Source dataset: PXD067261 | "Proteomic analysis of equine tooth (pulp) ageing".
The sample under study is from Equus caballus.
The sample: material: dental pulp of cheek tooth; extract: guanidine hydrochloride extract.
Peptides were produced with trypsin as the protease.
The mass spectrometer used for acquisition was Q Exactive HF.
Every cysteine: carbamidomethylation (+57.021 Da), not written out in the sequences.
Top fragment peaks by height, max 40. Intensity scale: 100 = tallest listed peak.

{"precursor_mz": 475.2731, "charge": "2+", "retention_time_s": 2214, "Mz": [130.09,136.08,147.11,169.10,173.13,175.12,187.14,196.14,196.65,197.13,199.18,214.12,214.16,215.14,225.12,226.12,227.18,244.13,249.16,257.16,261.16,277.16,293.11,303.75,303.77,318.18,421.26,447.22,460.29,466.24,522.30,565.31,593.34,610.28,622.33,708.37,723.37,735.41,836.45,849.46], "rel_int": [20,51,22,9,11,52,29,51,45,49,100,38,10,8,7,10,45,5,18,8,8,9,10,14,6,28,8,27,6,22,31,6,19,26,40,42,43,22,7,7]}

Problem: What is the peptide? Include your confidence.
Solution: LLIYEGNK (confidence 99%)

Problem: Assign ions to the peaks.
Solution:
- y1-NH3, 130.09
- immonium Y, 136.08
- y1, 147.11
- a2, 199.18
- b2, 227.18
- y2-NH3, 244.13
- y2, 261.16
- y3, 318.18
- y4, 447.22
- y5, 610.28
- y6, 723.37
- y7, 836.45

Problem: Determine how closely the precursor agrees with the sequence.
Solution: Against the calculated m/z of 475.2713, the error is +3.8 ppm.

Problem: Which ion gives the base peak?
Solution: Identity of m/z 199.18: a2 - the first 2 residues (LL), charge 1+, minus CO.

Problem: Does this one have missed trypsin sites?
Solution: None were missed.